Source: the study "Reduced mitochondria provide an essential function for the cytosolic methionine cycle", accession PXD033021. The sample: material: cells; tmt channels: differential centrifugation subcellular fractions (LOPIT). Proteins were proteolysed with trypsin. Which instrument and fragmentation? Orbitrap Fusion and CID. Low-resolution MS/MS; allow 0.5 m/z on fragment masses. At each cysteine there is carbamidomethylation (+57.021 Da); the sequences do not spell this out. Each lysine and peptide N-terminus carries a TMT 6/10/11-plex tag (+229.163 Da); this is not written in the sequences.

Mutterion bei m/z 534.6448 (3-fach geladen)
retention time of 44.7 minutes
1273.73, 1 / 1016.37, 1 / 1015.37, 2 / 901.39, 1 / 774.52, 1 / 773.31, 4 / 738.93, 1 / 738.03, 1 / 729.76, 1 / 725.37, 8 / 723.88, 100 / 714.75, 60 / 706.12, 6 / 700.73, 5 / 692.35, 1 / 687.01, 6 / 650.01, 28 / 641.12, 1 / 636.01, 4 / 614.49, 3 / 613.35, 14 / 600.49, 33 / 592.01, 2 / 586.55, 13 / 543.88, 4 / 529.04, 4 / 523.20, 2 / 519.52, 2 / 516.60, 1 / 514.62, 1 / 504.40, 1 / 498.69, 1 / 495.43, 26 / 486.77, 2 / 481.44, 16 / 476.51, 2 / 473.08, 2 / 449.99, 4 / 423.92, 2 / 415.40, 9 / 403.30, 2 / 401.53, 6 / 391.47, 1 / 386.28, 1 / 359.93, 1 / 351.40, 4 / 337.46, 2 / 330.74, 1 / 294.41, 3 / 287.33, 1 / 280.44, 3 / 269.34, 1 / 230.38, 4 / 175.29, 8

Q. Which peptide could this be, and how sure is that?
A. KNQCPIVER, 99%

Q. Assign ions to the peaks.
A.
mz,ion
175.29,y(1)
294.41,b(1)^2+
351.40,b(2)^2+
415.40,b(3)^2+
495.43,b(4)^2+
543.88,b(5)^2+
600.49,b(6)^2+
613.35,y(5)
614.49,y(5) iso1
650.01,b(7)^2+
714.75,b(8)^2+
773.31,y(6)
1015.37,y(8)
1016.37,y(8) iso1